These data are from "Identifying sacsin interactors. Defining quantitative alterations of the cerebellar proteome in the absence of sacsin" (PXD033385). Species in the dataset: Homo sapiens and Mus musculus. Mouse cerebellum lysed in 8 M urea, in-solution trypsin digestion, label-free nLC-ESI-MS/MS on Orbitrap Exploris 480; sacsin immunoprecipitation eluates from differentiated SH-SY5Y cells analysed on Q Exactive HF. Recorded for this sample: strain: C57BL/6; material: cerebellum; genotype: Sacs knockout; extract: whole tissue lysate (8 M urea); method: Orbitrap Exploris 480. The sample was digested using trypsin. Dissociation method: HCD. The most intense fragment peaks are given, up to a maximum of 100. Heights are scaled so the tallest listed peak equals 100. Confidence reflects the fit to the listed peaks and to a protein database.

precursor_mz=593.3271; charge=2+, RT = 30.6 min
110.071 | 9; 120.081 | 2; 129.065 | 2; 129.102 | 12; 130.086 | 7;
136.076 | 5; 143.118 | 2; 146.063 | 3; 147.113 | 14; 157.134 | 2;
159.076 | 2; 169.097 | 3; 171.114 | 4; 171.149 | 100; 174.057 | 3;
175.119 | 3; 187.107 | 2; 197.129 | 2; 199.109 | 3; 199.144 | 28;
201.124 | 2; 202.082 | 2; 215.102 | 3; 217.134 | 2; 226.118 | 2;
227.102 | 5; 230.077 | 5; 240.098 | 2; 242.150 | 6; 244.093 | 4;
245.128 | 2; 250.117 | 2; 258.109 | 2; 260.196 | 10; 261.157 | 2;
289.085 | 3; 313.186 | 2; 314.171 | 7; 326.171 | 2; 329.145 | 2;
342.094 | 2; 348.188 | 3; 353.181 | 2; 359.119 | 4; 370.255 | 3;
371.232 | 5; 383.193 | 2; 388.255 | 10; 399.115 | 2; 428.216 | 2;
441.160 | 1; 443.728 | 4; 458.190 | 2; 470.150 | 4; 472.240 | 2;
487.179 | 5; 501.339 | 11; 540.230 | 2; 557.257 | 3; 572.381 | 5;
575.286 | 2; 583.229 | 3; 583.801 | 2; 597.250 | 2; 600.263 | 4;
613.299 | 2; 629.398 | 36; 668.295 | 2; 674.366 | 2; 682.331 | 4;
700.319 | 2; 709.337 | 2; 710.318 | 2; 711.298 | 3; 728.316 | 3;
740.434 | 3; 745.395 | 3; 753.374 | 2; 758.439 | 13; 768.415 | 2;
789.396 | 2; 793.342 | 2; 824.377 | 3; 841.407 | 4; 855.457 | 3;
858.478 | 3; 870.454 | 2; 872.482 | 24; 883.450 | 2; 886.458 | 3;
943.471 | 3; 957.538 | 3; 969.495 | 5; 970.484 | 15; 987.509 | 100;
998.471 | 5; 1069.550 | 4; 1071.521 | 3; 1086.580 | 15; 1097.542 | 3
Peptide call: VVDNEGALQLK (confident, 99%)
Mods: none; Chemical formula: C51H88N14O18; Theoretical neutral mass: 1184.6401 Da; Matched intensity: 74%; Cleavages seen: 10 of 10; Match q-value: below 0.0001; Protein: WD repeat-containing protein 13 (Wdr13, Q91V09); Species: Mus musculus; Neutral mass: 1184.640 Da; Stretches of unproven order: none
Fragment matches: {"129.065": "internal GA", "129.102": "y1-18", "130.086": "y1-17", "147.113": "y1", "171.149": "a2", "187.107": "internal VD-28", "199.144": "b2", "202.082": "internal DN-28", "215.102": "internal VD", "230.077": "internal DN", "240.098": "internal EGA-18", "242.150": "internal LQ", "244.093": "internal NE", "258.109": "internal EGA", "260.196": "y2", "313.186": "internal ALQ", "314.171": "b3", "329.145": "internal VDN", "359.119": "internal DNE", "371.232": "y3-17", "388.255": "y3", "428.216": "b4", "458.190": "internal VDNE", "501.339": "y4", "540.230": "b5-17", "557.257": "b5", "572.381": "y5", "597.250": "b6-17", "629.398": "y6", "740.434": "y7-18", "758.439": "y7", "855.457": "y8-17", "872.482": "y8", "969.495": "y9-18", "970.484": "y9-17", "987.509": "y9", "1069.550": "y10-17", "1086.580": "y10"}